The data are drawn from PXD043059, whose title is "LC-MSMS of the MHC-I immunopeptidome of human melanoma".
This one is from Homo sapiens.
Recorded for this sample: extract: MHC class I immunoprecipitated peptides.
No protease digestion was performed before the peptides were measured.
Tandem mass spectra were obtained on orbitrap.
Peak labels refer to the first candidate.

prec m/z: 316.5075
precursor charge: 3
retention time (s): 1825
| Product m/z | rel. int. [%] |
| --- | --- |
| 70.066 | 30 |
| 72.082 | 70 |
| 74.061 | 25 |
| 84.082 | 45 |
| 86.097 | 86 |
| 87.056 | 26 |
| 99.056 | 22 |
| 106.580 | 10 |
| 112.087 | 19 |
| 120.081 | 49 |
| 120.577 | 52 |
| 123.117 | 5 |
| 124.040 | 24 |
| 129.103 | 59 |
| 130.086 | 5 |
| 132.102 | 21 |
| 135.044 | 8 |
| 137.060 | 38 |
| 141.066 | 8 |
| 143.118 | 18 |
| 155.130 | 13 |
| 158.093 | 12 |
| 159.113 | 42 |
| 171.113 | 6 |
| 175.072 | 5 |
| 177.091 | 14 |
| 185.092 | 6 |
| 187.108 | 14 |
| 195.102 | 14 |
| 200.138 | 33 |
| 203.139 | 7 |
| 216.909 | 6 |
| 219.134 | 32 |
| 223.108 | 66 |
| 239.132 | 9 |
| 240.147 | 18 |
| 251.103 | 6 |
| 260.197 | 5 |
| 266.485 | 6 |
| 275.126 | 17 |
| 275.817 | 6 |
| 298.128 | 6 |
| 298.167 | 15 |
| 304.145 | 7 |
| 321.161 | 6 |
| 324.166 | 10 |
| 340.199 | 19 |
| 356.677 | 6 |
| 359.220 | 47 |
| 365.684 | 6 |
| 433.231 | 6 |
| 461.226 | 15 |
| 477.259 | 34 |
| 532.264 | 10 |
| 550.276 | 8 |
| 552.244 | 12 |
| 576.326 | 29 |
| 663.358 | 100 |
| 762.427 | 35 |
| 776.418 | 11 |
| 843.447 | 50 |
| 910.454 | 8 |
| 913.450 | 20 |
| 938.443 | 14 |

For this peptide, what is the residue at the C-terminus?
Leucine or isoleucine, written L/I.

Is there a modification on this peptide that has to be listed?
No reportable modification.

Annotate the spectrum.
* 132.10 = y1+
* 203.14 = y2+
* 340.20 = y3+
* 477.26 = y4+
* 239.13 = y4++
* 576.33 = y5+
* 663.36 = y6+
* 762.43 = y7+
* 87.06 = a1+
* 158.09 = a2+
* 324.17 = internal SVH
* 461.23 = internal SVHH
* 72.08 = imm. V
* 86.10 = imm. L/I

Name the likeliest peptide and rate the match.
NAVSVHHAL (0.99)